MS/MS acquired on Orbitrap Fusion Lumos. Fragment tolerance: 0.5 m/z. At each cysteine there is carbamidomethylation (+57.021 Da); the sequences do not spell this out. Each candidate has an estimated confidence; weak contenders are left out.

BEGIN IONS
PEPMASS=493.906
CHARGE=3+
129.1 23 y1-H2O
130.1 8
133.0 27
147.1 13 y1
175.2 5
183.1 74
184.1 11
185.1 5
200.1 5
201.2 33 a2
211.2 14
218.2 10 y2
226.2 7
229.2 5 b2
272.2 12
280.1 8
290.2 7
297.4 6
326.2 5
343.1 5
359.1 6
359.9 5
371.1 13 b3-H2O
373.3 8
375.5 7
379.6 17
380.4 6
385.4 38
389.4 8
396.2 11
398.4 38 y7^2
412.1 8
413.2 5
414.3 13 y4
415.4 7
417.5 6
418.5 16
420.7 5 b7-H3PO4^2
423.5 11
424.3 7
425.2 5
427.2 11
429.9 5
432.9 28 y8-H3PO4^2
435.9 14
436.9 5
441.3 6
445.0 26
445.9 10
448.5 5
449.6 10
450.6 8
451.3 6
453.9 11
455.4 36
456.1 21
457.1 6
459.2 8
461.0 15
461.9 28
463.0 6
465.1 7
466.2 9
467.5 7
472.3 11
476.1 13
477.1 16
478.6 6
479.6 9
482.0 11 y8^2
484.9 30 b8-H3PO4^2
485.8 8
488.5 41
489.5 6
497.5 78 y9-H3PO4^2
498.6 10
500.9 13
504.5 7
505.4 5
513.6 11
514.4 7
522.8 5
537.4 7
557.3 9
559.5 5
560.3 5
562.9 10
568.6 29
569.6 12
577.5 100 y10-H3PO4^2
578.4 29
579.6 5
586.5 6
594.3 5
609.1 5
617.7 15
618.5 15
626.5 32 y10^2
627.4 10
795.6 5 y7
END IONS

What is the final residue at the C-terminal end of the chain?
K, that is, lysine.

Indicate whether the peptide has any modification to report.
Yes, it carries phosphorylation on S5.

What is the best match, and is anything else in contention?
1) EVCES(ph)PRKPVAK [0.99]

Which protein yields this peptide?
Synaptotagmin-11 (SYT11, Q9BT88), residues 413 to 424.

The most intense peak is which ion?
The ion y10-H3PO4^2 accounts for m/z 577.5: the last 10 residues (CESPRKPVAK), charge 2+ after loss of phosphoric acid.